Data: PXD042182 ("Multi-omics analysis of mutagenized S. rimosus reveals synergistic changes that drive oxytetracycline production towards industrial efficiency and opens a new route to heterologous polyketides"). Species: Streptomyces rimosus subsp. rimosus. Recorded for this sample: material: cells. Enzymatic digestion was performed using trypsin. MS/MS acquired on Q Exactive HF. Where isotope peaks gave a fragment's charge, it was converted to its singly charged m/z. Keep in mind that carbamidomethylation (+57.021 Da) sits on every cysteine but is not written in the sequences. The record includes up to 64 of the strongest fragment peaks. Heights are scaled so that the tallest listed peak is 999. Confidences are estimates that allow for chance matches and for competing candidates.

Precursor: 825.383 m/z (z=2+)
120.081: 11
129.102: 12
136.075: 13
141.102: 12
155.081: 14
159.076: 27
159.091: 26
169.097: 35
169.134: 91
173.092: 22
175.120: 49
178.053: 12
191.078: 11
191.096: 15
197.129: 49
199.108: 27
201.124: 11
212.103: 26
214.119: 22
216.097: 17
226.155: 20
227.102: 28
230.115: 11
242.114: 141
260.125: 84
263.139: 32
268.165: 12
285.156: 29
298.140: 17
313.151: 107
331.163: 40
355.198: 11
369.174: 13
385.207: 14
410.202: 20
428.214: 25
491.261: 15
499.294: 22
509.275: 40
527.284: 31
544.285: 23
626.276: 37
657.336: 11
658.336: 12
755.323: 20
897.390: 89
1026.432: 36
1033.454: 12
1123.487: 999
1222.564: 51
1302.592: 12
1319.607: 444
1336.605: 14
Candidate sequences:
  TGTAPVPEAAESCGFR [secure]
PTMs: only the fixed ones
Formula: C69H108N20O25S
Calculated mass: 1648.7515 Da
Share of listed intensity explained: 88%
Backbone bonds with an ion: 10 of 15
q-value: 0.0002
Observed mass: 1648.751 Da
Residues whose order the peaks leave open: T1-G2, S12-F15
Assigned peaks:
120.081 → immonium F
141.102 → int. AP-CO
155.081 → int. TA-H2O
159.076 → b2+
169.097 → int. AP
169.134 → int. PV-CO
173.092 → int. TA
175.120 → y1+
197.129 → int. PV
199.108 → int. PE-CO
212.103 → int. GTA-H2O
227.102 → int. PE
230.115 → int. GTA
242.114 → b3-H2O+
260.125 → b3+
268.165 → int. APV
298.140 → int. PEA
313.151 → b4-H2O+
331.163 → b4+
410.202 → b5-H2O+
428.214 → b5+
509.275 → b6-H2O+
527.284 → b6+
626.276 → y5+
755.323 → y6+
897.390 → y8+
1026.432 → y9+
1123.487 → y10+
1222.564 → y11+
1302.592 → y12-NH3+
1319.607 → y12+